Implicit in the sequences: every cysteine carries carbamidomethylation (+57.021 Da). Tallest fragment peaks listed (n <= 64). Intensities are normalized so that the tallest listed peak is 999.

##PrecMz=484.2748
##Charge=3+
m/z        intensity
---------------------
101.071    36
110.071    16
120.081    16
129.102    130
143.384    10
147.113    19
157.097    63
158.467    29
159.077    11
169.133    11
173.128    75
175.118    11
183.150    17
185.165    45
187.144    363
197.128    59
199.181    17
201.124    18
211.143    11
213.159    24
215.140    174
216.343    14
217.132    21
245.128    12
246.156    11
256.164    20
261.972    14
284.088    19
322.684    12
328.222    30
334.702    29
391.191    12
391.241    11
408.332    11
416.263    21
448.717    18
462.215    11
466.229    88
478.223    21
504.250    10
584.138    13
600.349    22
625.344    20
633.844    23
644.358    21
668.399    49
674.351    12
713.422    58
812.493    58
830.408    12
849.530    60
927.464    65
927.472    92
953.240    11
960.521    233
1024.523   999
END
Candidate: TLIVPPDAPM[Oxidation]RPK
Probability: 99%
Elemental formula: C65H111N17O18S; Monoisotopic mass: 1449.8014 Da; Cleavages seen: 7 of 12; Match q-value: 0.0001; Protein's organism: Escherichia coli; Observed mass: 1449.803 Da
Annotated peaks: y1-H2O at 129.102, y1 at 147.113, internal-IV-CO at 185.165, a2 at 187.144, b2-H2O at 197.128, internal-IV at 213.159, b2 at 215.140, y5²⁺ at 322.684, b3 at 328.222, y9-NH3²⁺ at 504.250, y5 at 644.358, y7 at 830.408, y8 at 927.472, y9-CH4SO at 960.521, y9 at 1024.523

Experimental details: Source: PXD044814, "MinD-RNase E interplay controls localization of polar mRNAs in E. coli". Derived from Escherichia coli. Recorded for this sample: strain: chi1488 (minicell-producing); material: minicells (cell poles); extract: anti-GFP pull-down of MS2-GFP-bound RNA, on-bead tryptic digest. The proteins underwent trypsin digestion. The mass spectrometer was Q Exactive Plus. These are deconvoluted peaks, so an ion of higher charge, the precursor included, can appear at its 1+ m/z.